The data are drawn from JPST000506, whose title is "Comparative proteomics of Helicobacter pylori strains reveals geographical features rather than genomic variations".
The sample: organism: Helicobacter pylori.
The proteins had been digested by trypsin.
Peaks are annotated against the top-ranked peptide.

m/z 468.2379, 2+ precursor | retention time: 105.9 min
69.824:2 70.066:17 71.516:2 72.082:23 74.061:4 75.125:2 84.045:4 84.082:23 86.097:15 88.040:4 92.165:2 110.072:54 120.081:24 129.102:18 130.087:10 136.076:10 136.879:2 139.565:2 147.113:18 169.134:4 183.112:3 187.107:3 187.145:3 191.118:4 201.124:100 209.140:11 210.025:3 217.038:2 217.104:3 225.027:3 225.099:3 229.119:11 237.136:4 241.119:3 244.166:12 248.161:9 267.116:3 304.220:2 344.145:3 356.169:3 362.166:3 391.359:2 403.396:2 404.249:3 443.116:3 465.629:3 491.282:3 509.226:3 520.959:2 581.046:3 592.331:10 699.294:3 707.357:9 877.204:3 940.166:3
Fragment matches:
* 72.08 = immonium V
* 74.06 = immonium T
* 84.08 = immonium K-NH3
* 86.10 = immonium L/I
* 88.04 = a1
* 129.10 = y1-H2O
* 130.09 = y1-NH3
* 147.11 = y1
* 201.12 = a2
* 229.12 = b2
* 248.16 = y2
* 344.15 = b3
* 404.25 = y4
* 491.28 = y5
* 592.33 = y6
* 707.36 = y7
Assignment: DLDTSGVTK
Certainty: very high
PTMs: none | Chemical formula: C38H66N10O17 | Share of listed intensity explained: 54% | Bond coverage: 6 of 8 | From protein: Plasminogen-binding N-terminal domain-containing protein (HG562_04365, A0AAE7PB67) | Position in protein: 192-200 | Protein's organism: Helicobacter pylori | Measured neutral mass: 934.461 Da